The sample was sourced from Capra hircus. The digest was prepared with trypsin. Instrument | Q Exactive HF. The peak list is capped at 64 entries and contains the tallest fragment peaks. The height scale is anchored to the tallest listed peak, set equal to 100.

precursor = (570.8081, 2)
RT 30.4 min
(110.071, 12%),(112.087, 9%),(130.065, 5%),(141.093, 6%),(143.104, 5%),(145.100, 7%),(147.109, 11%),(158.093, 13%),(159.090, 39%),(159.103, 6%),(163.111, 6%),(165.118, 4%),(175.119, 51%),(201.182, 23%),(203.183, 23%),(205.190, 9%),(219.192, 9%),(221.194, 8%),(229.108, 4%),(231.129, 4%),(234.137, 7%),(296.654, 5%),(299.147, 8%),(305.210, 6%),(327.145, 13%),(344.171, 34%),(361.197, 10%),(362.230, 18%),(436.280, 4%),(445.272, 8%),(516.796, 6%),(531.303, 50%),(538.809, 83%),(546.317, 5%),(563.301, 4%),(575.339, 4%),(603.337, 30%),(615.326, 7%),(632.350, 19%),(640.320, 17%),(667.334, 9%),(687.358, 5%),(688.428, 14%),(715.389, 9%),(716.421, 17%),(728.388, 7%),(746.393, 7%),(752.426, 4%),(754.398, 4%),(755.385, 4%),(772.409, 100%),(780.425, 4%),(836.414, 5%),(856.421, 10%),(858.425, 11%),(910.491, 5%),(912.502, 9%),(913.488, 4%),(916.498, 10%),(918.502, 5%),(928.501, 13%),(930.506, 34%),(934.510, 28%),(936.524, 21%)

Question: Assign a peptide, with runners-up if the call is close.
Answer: [iTRAQ8plex]-GM[Oxidation]TGIWR - 0.99

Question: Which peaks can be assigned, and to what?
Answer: y1 = 175.119 | y2 = 361.197 | y4 = 531.303 | y5 = 632.350 | b1 = 362.230 | b4 = 667.334 | b5 = 780.425 | y1-17 = 158.093 | y2-17 = 344.171 | y5-17 = 615.326 | y6-64 = 715.389 | b2-64 = 445.272 | b3-64 = 546.317 | b4-64 = 603.337 | b5-64 = 716.421 | a5 = 752.426 | prec-64(2+) = 538.809 | R-17 immonium = 112.087 | W immonium = 159.090 | whole tag = 305.210

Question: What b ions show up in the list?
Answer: b1, b4 and b5.